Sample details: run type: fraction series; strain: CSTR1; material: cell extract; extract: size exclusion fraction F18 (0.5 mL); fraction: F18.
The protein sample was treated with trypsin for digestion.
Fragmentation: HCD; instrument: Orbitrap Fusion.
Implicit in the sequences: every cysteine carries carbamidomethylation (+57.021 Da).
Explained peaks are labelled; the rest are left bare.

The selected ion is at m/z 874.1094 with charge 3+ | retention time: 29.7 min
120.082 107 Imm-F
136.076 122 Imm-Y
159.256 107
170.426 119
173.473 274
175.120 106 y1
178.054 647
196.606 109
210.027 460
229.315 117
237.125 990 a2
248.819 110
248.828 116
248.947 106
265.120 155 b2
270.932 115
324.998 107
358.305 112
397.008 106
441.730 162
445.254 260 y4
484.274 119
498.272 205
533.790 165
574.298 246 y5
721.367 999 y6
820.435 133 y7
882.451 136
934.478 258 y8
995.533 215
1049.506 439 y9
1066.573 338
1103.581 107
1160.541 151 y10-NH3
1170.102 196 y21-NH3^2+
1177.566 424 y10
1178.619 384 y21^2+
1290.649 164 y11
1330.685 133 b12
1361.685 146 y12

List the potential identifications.
* TYPATFLHTNIAIQDNVFEAAQR | very strong, 99%